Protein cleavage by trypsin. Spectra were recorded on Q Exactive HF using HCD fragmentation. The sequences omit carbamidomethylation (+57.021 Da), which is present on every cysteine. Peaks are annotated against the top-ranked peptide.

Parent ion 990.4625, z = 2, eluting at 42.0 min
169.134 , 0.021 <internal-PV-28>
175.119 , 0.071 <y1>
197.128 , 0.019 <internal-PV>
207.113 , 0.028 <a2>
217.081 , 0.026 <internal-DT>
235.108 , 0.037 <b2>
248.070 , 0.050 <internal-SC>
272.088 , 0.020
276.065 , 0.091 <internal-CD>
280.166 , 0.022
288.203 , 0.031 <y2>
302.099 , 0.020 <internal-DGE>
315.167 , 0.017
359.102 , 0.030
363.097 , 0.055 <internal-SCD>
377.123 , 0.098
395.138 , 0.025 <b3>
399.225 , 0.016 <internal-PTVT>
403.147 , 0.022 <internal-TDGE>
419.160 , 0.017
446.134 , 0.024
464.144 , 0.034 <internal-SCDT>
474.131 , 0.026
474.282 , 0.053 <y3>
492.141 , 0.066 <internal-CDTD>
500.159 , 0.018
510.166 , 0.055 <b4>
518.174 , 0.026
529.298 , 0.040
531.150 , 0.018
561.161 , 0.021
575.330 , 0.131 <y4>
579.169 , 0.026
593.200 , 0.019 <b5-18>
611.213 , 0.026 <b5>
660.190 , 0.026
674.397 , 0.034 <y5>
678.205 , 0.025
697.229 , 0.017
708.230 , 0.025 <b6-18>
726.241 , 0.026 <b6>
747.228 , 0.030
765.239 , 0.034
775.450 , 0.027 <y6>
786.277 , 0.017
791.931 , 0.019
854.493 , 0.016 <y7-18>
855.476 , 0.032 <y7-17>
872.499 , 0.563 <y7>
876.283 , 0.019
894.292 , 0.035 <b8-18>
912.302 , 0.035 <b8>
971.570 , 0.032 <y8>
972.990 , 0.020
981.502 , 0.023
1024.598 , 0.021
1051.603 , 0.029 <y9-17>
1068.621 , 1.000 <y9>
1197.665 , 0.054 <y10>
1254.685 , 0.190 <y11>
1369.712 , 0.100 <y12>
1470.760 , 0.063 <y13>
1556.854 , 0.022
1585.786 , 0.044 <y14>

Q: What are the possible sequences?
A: FSCDTDGEPVPTVTWLR
Reliability: 99%

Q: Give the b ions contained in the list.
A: b2, b3, b4, b5, b6 and b8.